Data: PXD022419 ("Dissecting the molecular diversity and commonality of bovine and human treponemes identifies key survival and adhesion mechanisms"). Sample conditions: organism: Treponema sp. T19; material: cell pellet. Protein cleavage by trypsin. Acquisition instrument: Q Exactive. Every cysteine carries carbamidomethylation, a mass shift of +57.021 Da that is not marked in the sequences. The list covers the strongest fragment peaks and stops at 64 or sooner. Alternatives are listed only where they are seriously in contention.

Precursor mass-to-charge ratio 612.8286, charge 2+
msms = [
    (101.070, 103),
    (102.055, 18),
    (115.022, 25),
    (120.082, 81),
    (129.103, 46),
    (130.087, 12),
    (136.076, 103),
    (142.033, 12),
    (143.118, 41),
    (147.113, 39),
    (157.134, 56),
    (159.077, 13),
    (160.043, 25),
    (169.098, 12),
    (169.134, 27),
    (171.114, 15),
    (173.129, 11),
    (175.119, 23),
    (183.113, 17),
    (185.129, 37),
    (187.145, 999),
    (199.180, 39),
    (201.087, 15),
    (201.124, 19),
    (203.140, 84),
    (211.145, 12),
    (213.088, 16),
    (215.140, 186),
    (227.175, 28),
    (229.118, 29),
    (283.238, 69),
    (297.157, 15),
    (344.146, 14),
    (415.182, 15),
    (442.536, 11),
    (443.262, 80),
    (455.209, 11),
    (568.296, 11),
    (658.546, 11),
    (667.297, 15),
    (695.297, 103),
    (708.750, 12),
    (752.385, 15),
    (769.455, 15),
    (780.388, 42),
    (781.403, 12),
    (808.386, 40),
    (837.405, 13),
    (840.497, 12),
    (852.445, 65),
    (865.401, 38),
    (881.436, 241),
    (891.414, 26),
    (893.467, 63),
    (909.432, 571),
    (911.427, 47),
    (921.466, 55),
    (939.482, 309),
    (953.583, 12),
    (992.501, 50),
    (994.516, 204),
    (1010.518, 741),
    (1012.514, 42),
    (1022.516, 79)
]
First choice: TIASGQVTEILA with a sodium ion in place of a proton (+21.982 Da); the site is not settled (90%)
From protein: Elongation factor Tu (tuf, A0AA87NW34)
Interpreted peaks: 187.145 [a2]; 1010.518 [y10]; 909.432 [b9]; 939.482 [y9]; 881.436 [a9]; 994.516 [a10]; 215.140 [b2]; 101.070 [immonium Q]; 203.140 [y2]; 1022.516 [b10]; 852.445 [y8]; 921.466 [y9-H2O]; 992.501 [y10-H2O]; 199.180 [internal IL-CO]; 185.129 [y2-H2O]; 227.175 [internal IL]; 891.414 [b9-H2O]; 201.124 [internal VT]; 183.113 [internal VT-H2O]; 159.077 [internal AS]; 173.129 [internal VT-CO]; 568.296 [y5]